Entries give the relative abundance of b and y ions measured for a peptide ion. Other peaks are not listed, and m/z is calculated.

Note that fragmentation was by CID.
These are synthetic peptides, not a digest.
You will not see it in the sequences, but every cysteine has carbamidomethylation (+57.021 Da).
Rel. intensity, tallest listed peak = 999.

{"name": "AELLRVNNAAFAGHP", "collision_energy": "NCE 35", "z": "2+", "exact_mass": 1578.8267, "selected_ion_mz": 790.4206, "ions": [[1464.771, 11, "b14"], [1327.712, 311, "b13"], [1270.690, 118, "b12"], [1266.670, 1, "y12"], [1199.653, 78, "b11"], [1153.586, 2, "y11"], [1052.585, 82, "b10"], [997.485, 12, "y10"], [981.548, 36, "b9"], [910.510, 19, "b8"], [898.417, 9, "y9"], [796.468, 9, "b7"], [784.374, 4, "y8"], [732.889, 999, "b14 2+"], [690.381, 92, "y13 2+"], [682.425, 58, "b6"], [670.331, 14, "y7"], [664.359, 23, "b13 2+"], [635.849, 15, "b12 2+"], [633.839, 16, "y12 2+"], [600.330, 18, "b11 2+"], [599.294, 17, "y6"], [583.356, 17, "b5"], [528.257, 25, "y5"], [499.246, 2, "y10 2+"], [491.277, 5, "b9 2+"], [427.255, 1, "b4"], [392.690, 1, "y8 2+"], [381.188, 17, "y4"], [314.171, 6, "b3"], [310.151, 13, "y3"], [253.130, 6, "y2"]]}

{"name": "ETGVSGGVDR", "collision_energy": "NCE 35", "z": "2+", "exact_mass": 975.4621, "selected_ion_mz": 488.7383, "ions": [[847.427, 1, "y9"], [802.358, 6, "b9"], [746.379, 92, "y8"], [689.358, 15, "y7"], [687.331, 5, "b8"], [590.289, 999, "y6"], [588.262, 2, "b7"], [531.241, 7, "b6"], [503.257, 410, "y5"], [474.219, 20, "b5"], [446.236, 95, "y4"], [389.214, 35, "y3"], [387.187, 62, "b4"], [373.693, 23, "y8 2+"], [345.182, 13, "y7 2+"], [295.648, 5, "y6 2+"], [290.146, 94, "y2"], [288.119, 9, "b3"], [252.132, 4, "y5 2+"], [231.098, 23, "b2"], [175.119, 21, "y1"]]}

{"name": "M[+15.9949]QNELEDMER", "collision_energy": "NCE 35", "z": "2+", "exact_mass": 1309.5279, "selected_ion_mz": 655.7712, "ions": [[1163.500, 52, "y9"], [1136.423, 82, "b9"], [1035.441, 999, "y8"], [1007.381, 37, "b8"], [921.398, 465, "y7"], [876.340, 181, "b7"], [792.356, 816, "y6"], [761.313, 164, "b6"], [679.272, 903, "y5"], [632.271, 366, "b5"], [582.253, 59, "y9 2+"], [550.229, 770, "y4"], [519.187, 425, "b4"], [518.224, 7, "y8 2+"], [461.203, 6, "y7 2+"], [435.202, 390, "y3"], [390.144, 158, "b3"], [340.139, 22, "y5 2+"], [304.162, 140, "y2"], [276.101, 280, "b2"]]}

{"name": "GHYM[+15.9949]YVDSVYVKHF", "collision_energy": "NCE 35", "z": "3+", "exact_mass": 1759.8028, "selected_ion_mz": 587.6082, "ions": [[1458.672, 6, "b12"], [1330.577, 30, "b11"], [1256.631, 18, "y10"], [1231.509, 21, "b10"], [1093.568, 15, "y9"], [1068.446, 122, "b9"], [994.499, 133, "y8"], [969.377, 204, "b8"], [882.345, 267, "b7"], [879.472, 125, "y7"], [852.398, 12, "y13 2+"], [798.369, 143, "b13 2+"], [792.440, 110, "y6"], [783.869, 665, "y12 2+"], [767.318, 169, "b6"], [729.840, 21, "b12 2+"], [702.337, 229, "y11 2+"], [693.372, 999, "y5"], [668.250, 567, "b5"], [628.819, 70, "y10 2+"], [616.258, 49, "b10 2+"], [547.287, 115, "y9 2+"], [534.726, 182, "b9 2+"], [530.309, 513, "y4"], [505.186, 870, "b4"], [497.753, 97, "y8 2+"], [485.192, 162, "b8 2+"], [441.676, 126, "b7 2+"], [440.240, 524, "y7 2+"], [431.240, 143, "y3"], [396.724, 65, "y6 2+"], [384.163, 90, "b6 2+"], [358.151, 236, "b3"], [347.190, 309, "y5 2+"], [303.145, 267, "y2"], [265.658, 29, "y4 2+"], [253.097, 9, "b4 2+"], [216.124, 12, "y3 2+"], [195.088, 158, "b2"], [166.086, 19, "y1"]]}

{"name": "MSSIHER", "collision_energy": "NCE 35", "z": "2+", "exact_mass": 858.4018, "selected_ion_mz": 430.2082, "ions": [[728.369, 698, "y6"], [685.297, 445, "b6"], [641.337, 999, "y5"], [556.255, 358, "b5"], [554.305, 551, "y4"], [441.220, 935, "y3"], [419.196, 983, "b4"], [364.688, 618, "y6 2+"], [343.152, 153, "b6 2+"], [321.172, 702, "y5 2+"], [306.112, 190, "b3"], [304.162, 422, "y2"], [278.631, 126, "b5 2+"], [277.656, 185, "y4 2+"], [219.080, 248, "b2"], [175.119, 590, "y1"]]}

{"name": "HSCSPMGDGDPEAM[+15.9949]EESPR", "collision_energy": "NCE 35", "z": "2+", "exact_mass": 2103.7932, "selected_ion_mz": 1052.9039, "ions": [[1930.689, 8, "b18"], [1880.710, 30, "y17"], [1833.636, 9, "b17"], [1746.604, 45, "b16"], [1720.679, 49, "y16"], [1633.647, 81, "y15"], [1617.561, 9, "b15"], [1536.594, 19, "y14"], [1488.519, 31, "b14"], [1405.554, 36, "y13"], [1348.532, 38, "y12"], [1341.483, 4, "b13"], [1270.446, 32, "b12"], [1233.505, 244, "y11"], [1176.484, 11, "y10"], [1061.457, 326, "y9"], [1044.351, 999, "b10"], [964.404, 9, "y8"], [940.858, 54, "y17 2+"], [929.324, 2, "b9"], [872.303, 278, "b8"], [860.843, 43, "y16 2+"], [835.361, 98, "y7"], [817.327, 44, "y15 2+"], [809.284, 18, "b15 2+"], [768.801, 21, "y14 2+"], [764.324, 21, "y6"], [757.276, 16, "b7"], [703.280, 5, "y13 2+"], [700.254, 45, "b6"], [674.770, 7, "y12 2+"], [671.245, 22, "b13 2+"], [617.289, 74, "y5"], [617.256, 74, "y11 2+"], [569.214, 12, "b5"], [531.232, 17, "y9 2+"], [488.246, 81, "y4"], [472.161, 73, "b4"], [465.166, 6, "b9 2+"], [359.204, 102, "y3"]]}

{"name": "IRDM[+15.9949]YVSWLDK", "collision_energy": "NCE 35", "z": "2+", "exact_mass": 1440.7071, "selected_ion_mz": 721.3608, "ions": [[1328.630, 2, "y10"], [1295.609, 819, "b10"], [1180.582, 999, "b9"], [1172.529, 190, "y9"], [1067.498, 593, "b8"], [1057.502, 171, "y8"], [910.467, 99, "y7"], [881.419, 481, "b7"], [794.387, 762, "b6"], [747.404, 104, "y6"], [695.318, 223, "b5"], [664.819, 106, "y10 2+"], [648.335, 779, "y5"], [648.308, 779, "b10 2+"], [590.795, 88, "b9 2+"], [586.768, 56, "y9 2+"], [561.303, 303, "y4"], [534.253, 59, "b8 2+"], [532.255, 68, "b4"], [529.255, 18, "y8 2+"], [441.213, 22, "b7 2+"], [397.697, 31, "b6 2+"], [385.219, 237, "b3"], [375.224, 292, "y3"], [374.205, 10, "y6 2+"], [348.163, 15, "b5 2+"], [270.192, 84, "b2"], [262.140, 352, "y2"]]}

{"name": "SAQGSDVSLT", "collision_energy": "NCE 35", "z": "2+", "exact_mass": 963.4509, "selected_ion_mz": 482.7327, "ions": [[845.400, 905, "b9"], [806.389, 51, "y8"], [732.316, 196, "b8"], [678.330, 189, "y7"], [645.284, 687, "b7"], [621.309, 38, "y6"], [546.215, 95, "b6"], [534.277, 999, "y5"], [431.188, 572, "b5"], [419.250, 90, "y4"], [344.156, 48, "b4"], [320.182, 218, "y3"], [287.135, 59, "b3"], [233.150, 386, "y2"], [159.076, 26, "b2"]]}

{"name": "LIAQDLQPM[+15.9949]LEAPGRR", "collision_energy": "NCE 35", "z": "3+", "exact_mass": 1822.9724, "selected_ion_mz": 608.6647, "ions": [[1339.693, 1, "b12"], [1268.656, 1, "b11"], [1139.613, 1, "b10"], [1042.546, 1, "y9"], [1026.529, 1, "b9"], [945.493, 1, "y8"], [879.493, 1, "b8"], [855.951, 12, "y15 2+"], [825.438, 2, "b15 2+"], [799.409, 999, "y14 2+"], [782.441, 40, "b7"], [763.891, 136, "y13 2+"], [699.862, 169, "y12 2+"], [685.374, 2, "y6"], [654.382, 9, "b6"], [642.348, 76, "y11 2+"], [585.806, 54, "y10 2+"], [556.331, 8, "y5"], [541.298, 21, "b5"], [521.777, 76, "y9 2+"], [485.294, 4, "y4"], [473.250, 2, "y8 2+"], [426.271, 7, "b4"], [388.242, 1, "y3"], [343.191, 2, "y6 2+"], [331.220, 1, "y2"], [298.213, 16, "b3"], [278.669, 5, "y5 2+"], [243.151, 3, "y4 2+"], [227.175, 51, "b2"], [175.119, 1, "y1"]]}

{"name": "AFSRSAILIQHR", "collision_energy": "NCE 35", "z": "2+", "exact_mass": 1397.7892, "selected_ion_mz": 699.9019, "ions": [[1327.759, 2, "y11"], [1224.685, 999, "b11"], [1180.691, 57, "y10"], [1093.659, 4, "y9"], [1087.626, 711, "b10"], [959.567, 424, "b9"], [937.558, 698, "y8"], [850.526, 305, "y7"], [846.483, 323, "b8"], [779.489, 307, "y6"], [733.399, 174, "b7"], [666.405, 565, "y5"], [664.383, 197, "y11 2+"], [620.315, 100, "b6"], [612.846, 167, "b11 2+"], [590.849, 271, "y10 2+"], [553.320, 361, "y4"], [549.278, 111, "b5"], [547.333, 71, "y9 2+"], [544.317, 93, "b10 2+"], [480.287, 69, "b9 2+"], [469.283, 80, "y8 2+"], [462.246, 270, "b4"], [440.236, 273, "y3"], [425.767, 25, "y7 2+"], [390.248, 67, "y6 2+"], [367.203, 52, "b7 2+"], [312.178, 143, "y2"], [306.145, 39, "b3"], [219.113, 38, "b2"]]}